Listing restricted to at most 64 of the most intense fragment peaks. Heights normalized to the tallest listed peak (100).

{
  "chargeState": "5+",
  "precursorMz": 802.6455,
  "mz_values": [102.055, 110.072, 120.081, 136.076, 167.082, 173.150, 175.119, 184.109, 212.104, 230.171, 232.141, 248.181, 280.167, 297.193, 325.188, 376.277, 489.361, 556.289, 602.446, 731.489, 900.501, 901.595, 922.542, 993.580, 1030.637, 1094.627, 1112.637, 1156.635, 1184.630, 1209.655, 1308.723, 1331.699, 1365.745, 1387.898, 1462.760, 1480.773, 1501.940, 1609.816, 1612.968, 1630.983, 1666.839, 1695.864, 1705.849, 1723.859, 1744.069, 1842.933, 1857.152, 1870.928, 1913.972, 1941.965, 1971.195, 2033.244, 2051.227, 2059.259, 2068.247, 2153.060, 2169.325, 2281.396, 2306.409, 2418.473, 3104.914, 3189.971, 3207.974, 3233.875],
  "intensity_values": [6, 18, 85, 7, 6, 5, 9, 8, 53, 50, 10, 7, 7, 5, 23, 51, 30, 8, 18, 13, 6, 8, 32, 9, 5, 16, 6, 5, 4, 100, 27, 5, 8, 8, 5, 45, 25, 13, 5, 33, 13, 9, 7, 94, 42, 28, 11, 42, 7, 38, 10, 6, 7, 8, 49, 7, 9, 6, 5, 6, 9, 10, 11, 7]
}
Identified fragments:
* 376.277 = y1 +K(+229.16)
* 489.361 = y2 +L
* 602.446 = y3 +L
* 731.489 = y4 +E
* 901.595 = y6 +GL
* 1030.637 = y7 +E
* 1387.898 = y8 +K(+229.16)
* 1501.940 = y9 +N
* 1630.983 = y10 +E
* 1744.069 = y11 +L
* 1857.152 = y12 +I
* 1971.195 = y13 +N
* 2068.247 = y14 +P
* 922.542 = b4
* 993.580 = b5 +A
* 1094.627 = b6 +T
* 1209.655 = b7 +N(+0.98)
* 1308.723 = b8 +V
* 1365.745 = b9 +G
* 1480.773 = b10 +D
* 1609.816 = b11 +E
* 1666.839 = b12 +G
* 1723.859 = b13 +G
* 1870.928 = b14 +F
* 1941.965 = b15 +A
* 2153.060 = b17 +PN
* 1612.968 = y10-H2O
* 2051.227 = y14-NH3
* 1462.760 = b10-H2O
* 1705.849 = b13-H2O
* 1695.864 = b26-NH3²⁺
* 1842.933 = a14
* 1913.972 = a15
* 184.109 = int PN-CO
* 212.104 = int PN
* 325.188 = int PNI
* 102.055 = imm(E)
* 120.081 = imm(F)
* 136.076 = imm(Y)
* 230.171 = tag ion
Likeliest peptide: (+229.16)-YGK(+229.16)DATN(+0.98)VGDEGGFAPNILENK(+229.16)EGLELLK(+229.16)
Confidence in the match: 0.99
Mods: a TMT 6/10/11-plex tag on the N-terminus, a TMT 6/10/11-plex tag on K3, deamidation on N7, a TMT 6/10/11-plex tag on K22 and a TMT 6/10/11-plex tag on K29
Chemical formula: C168[13C]16H294N38[15N]4O56
Monoisotopic mass: 4008.1867 Da
Mass error: +1.1 ppm
Matched intensity: 85%
Residues whose order the peaks leave open: Y1-D4, G24-L25

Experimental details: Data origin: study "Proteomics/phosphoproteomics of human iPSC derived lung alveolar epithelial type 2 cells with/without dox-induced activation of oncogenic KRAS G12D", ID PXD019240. This one is from Homo sapiens. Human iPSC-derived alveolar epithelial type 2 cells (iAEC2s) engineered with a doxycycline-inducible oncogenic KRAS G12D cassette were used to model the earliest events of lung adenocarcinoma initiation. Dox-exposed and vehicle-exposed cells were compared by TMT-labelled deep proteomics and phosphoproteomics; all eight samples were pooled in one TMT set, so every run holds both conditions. Sample details: strain: iPSC line with NKX2-1 GFP and SFTPC tdTomato reporters; material: iPSC-derived alveolar epithelial type 2 cells; genotype: doxycycline-inducible KRAS G12D in AAVS1; extract: whole proteome; tmt mix: doxycycline vs vehicle. The protease here was trypsin. Instrument for these spectra: Q Exactive HF-X. Fragment peaks have been charge-reduced to 1+ wherever their charge could be determined.